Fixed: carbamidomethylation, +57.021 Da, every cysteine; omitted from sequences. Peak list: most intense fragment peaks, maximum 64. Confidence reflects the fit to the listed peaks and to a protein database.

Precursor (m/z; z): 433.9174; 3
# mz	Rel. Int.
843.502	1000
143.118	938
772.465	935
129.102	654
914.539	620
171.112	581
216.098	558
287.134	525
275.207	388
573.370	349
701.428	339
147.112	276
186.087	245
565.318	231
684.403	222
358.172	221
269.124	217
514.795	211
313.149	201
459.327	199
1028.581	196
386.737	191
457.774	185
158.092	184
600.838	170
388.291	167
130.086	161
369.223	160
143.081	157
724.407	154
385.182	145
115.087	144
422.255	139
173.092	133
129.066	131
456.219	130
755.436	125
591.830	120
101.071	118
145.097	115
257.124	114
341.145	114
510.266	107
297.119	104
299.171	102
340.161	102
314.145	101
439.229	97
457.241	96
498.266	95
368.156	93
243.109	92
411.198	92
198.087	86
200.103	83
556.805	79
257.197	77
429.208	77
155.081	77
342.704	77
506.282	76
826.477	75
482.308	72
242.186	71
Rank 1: VATNAAAQNAIKK
ID confidence: 0.99
Molecular formula: C55H98N18O18; Matched intensity: 89%; Bonds covered: 12 of 12; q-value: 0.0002; Order not shown by the fragments: none
Peak identities: 101.071 = Q immonium; 115.087 = int AA-CO; 129.102 = y1-H2O; 130.086 = y1-NH3; 143.081 = int AA; 143.118 = a2; 145.097 = int AT-CO; 147.112 = y1; 155.081 = int AT-H2O; 158.092 = int NA-CO; 171.112 = b2; 173.092 = int AT; 186.087 = int NA; 198.087 = int TN-H2O; 200.103 = int AQ; 216.098 = int TN; 242.186 = int IK; 243.109 = int QN; 257.124 = int NAA; 257.197 = y2-H2O; 269.124 = int ATN-H2O; 275.207 = y2; 287.134 = int ATN; 299.171 = int NAI; 314.145 = int AQN; 342.704 = y6-NH3++; 358.172 = int ATNA; 385.182 = int AAQN; 386.737 = y7++; 388.291 = y3; 422.255 = y8++; 439.229 = b5-H2O; 457.241 = b5; 457.774 = y9++; 459.327 = y4; 506.282 = y10-NH3++; 510.266 = b6-H2O; 514.795 = y10++; 556.805 = y11-NH3++; 565.318 = y11++; 573.370 = y5; 591.830 = y12-H2O++; 600.838 = y12++; 684.403 = y6-NH3; 701.428 = y6; 755.436 = y7-NH3; 772.465 = y7; 826.477 = y8-NH3; 843.502 = y8; 914.539 = y9; 1028.581 = y10

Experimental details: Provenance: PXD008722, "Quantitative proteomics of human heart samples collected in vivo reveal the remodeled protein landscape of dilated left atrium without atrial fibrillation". Origin (species): Homo sapiens. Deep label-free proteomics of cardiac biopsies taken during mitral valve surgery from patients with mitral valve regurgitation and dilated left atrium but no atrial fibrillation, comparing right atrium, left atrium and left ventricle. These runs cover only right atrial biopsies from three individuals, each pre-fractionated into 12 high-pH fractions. Sample details: material: right atrium biopsy; clinical group: mitral valve regurgitation; fraction: 3. Digestion was done with trypsin. Mass spectrometer Q Exactive, fragmentation HCD.